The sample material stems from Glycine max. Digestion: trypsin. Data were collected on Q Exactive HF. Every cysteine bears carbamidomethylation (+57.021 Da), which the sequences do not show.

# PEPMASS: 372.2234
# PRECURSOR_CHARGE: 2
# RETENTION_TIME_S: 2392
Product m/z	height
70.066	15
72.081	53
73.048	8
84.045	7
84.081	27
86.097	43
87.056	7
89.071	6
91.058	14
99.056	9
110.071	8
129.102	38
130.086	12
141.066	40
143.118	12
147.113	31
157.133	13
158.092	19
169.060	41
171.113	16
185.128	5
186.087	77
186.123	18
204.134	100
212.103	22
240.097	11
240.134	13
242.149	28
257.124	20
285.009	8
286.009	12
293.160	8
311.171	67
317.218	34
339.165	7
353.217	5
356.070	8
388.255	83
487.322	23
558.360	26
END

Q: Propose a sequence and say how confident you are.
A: ANAVALGK, probability 0.99

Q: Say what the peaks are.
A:
72.081 imm(V)
84.081 imm(K-NH3)
86.097 imm(L/I)
87.056 imm(N)
129.102 y1-H2O
130.086 y1-NH3
143.118 internal-AV-CO
147.113 y1
157.133 internal-AL-CO
158.092 a2
169.060 b2-NH3
171.113 internal-AV
185.128 internal-AL
186.087 b2
186.123 y2-H2O
204.134 y2
240.097 b3-NH3
242.149 internal-AVA
257.124 b3
317.218 y3
339.165 b4-NH3
388.255 y4
487.322 y5
558.360 y6

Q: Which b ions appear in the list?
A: b2 and b3.

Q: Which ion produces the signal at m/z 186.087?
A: Ion: b2. m/z: 186.087. Corresponds to the first 2 residues (AN), charge 1+.